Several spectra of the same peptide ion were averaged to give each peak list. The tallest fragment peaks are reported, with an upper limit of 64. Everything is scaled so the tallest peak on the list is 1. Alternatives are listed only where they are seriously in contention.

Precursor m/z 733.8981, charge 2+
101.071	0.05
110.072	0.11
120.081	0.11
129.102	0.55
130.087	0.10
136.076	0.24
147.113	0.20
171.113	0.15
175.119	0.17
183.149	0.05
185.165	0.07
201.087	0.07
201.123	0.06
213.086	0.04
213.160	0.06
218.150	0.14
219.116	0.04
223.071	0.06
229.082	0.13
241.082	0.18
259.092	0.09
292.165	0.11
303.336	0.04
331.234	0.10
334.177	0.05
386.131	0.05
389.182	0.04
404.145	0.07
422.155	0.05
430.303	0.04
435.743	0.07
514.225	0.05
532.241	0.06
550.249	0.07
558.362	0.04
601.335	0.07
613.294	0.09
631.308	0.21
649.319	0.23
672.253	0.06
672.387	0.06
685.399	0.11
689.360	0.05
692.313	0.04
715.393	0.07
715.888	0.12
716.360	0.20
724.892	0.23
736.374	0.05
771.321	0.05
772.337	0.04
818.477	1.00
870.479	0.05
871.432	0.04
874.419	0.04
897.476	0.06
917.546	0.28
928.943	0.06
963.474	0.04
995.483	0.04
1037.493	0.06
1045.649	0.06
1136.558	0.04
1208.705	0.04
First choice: ES(+42.01)YKVPYGAVLAK, 99%
Modified residues: acetylation on S2; Explained intensity: 67%; Organism: Escherichia coli; Order not fixed by the main ion series: E1-S2, P6-Y7, G8-A9
Labelled peaks: y8 818.477; y1-H2O 129.102; y9 917.546; imm Y 136.076; b5 649.319; precursor-H2O²⁺ 724.892; b5-H2O 631.308; y1 147.113; b2-H2O 241.082; AV internal 171.113; y2 218.150; YK internal 292.165; y3 331.234; y1-NH3 130.087; b2 259.092; PYGAVL internal 601.335; VL-CO internal 185.165; b3-H2O 404.145; b4 550.249; b4-H2O 532.241; y2-NH3 201.123; y10 1045.649; VL internal 213.160; b9 1037.493; b3 422.155; y4 430.303; b10 1136.558; y11 1208.705; PYGA internal 389.182; y6 558.362

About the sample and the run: Species sampled: Escherichia coli. Fragmentation type: HCD.